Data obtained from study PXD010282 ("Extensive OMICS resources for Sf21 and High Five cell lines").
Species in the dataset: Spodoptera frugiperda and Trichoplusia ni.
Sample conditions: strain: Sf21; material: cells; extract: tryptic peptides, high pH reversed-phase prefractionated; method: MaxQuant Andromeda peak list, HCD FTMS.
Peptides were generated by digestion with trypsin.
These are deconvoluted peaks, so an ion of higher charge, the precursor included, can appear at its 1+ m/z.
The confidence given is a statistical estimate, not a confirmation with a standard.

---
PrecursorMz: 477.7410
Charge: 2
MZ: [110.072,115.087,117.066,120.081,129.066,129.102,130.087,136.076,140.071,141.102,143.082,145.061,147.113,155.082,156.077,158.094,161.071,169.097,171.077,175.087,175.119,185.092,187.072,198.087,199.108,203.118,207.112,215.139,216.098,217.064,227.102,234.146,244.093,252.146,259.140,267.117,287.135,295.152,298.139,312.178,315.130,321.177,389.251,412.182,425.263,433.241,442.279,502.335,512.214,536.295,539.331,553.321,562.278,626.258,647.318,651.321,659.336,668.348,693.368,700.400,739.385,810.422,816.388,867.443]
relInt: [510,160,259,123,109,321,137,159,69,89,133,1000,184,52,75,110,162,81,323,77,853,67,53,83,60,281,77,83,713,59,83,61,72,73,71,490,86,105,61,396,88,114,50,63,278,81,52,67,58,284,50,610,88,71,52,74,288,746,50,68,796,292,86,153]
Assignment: SGAADQLHR
ID confidence: 99%
Modifications: none
Matched intensity: 65%
Cleavages seen: 8 of 8
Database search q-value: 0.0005
Precursor neutral mass: 953.467 Da
Peak identities: {"145.061": "b(2)", "175.119": "y(1)", "739.385": "y(6)", "668.348": "y(5)", "216.098": "b(3)", "553.321": "y(4)", "110.072": "Imm-H", "312.178": "y(2)", "810.422": "y(7)", "536.295": "y(4)-NH3", "425.263": "y(3)", "117.066": "a(2)", "115.087": "internal AA-CO", "867.443": "y(8)", "143.082": "internal AA", "158.094": "y(1)-NH3", "129.066": "internal GA", "295.152": "y(2)-NH3", "315.130": "internal ADQ", "287.135": "b(4)", "198.087": "b(3)-H2O", "651.321": "y(5)-NH3", "244.093": "internal DQ", "259.140": "a(4)", "512.214": "b(6)-H2O", "187.072": "internal AD"}